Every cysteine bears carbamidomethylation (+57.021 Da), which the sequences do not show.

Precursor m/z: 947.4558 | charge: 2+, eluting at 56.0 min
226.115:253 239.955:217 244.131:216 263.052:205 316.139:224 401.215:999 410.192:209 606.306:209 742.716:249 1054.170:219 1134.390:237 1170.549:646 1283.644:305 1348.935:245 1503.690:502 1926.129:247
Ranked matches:
* FDKGYISGYFVTDPER [fairly high, 90%]
Mods: none | Chemical formula: C88H124N20O27 | Precursor mass error: +1.4 ppm | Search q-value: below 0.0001 | Organism: Mycobacterium tuberculosis | Neutral mass: 1892.897 Da
Peak labels: y3 at 401.215; y10 at 1170.549; y13 at 1503.690; y11 at 1283.644; internal-DK at 244.131

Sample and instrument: Organism: Mycobacterium tuberculosis. Experimental condition: material: cells; medium: Middlebrook 7H9 with OADC; extract: whole-cell lysate, in-gel trypsin digest. The peptides result from digestion with trypsin. The instrument used was Q Exactive.